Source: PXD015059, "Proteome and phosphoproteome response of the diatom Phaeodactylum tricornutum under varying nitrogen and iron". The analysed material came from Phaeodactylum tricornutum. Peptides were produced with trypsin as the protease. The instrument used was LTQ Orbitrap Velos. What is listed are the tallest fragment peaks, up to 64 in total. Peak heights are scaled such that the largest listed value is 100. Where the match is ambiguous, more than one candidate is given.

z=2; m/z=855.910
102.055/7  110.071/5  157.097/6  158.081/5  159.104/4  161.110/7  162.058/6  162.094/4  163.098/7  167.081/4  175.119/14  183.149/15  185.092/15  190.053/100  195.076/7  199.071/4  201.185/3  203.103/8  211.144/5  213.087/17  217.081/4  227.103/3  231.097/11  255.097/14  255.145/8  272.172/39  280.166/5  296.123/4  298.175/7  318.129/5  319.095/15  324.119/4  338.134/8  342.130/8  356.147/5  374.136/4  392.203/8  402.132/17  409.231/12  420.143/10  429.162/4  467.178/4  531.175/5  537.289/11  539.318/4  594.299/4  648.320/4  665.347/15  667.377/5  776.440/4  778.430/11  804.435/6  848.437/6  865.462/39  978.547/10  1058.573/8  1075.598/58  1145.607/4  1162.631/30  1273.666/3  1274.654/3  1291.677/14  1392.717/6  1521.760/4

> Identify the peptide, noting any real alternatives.
[Acetyl]-M[Oxidation]ETESPISLQQHPR (prob. 99%)

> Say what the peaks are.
[(102.06, "Imm-E"), (110.07, "Imm-H"), (157.10, "int(SP-CO)"), (162.06, "a(1)"), (167.08, "int(SP-H2O)"), (175.12, "y(1)"), (183.15, "int(PI-CO)"), (185.09, "int(SP)"), (190.05, "b(1)"), (199.07, "int(ES-H2O)"), (203.10, "int(ET-CO)"), (211.14, "int(PI)"), (213.09, "int(ET-H2O)"), (217.08, "int(ES)"), (231.10, "int(ET)"), (255.10, "b(2)-CH4SO"), (255.15, "y(2)-NH3"), (272.17, "y(2)"), (280.17, "int(SPI-H2O)"), (298.18, "int(SPI)"), (318.13, "int(TES)"), (319.10, "b(2)"), (356.15, "b(3)-CH4SO"), (392.20, "y(3)-NH3"), (402.13, "b(3)-H2O"), (409.23, "y(3)"), (420.14, "b(3)"), (531.18, "b(4)-H2O"), (537.29, "y(4)"), (539.32, "int(PISLQ)"), (648.32, "y(5)-NH3"), (665.35, "y(5)"), (667.38, "int(PISLQQ)"), (778.43, "y(6)"), (848.44, "y(7)-NH3"), (865.46, "y(7)"), (978.55, "y(8)"), (1058.57, "y(9)-NH3"), (1075.60, "y(9)"), (1145.61, "y(10)-NH3"), (1162.63, "y(10)"), (1273.67, "y(11)-H2O"), (1274.65, "y(11)-NH3"), (1291.68, "y(11)"), (1392.72, "y(12)"), (1521.76, "y(13)")]

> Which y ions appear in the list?
y1, y2, y3, y4, y5, y6, y7, y8, y9, y10, y11, y12 and y13.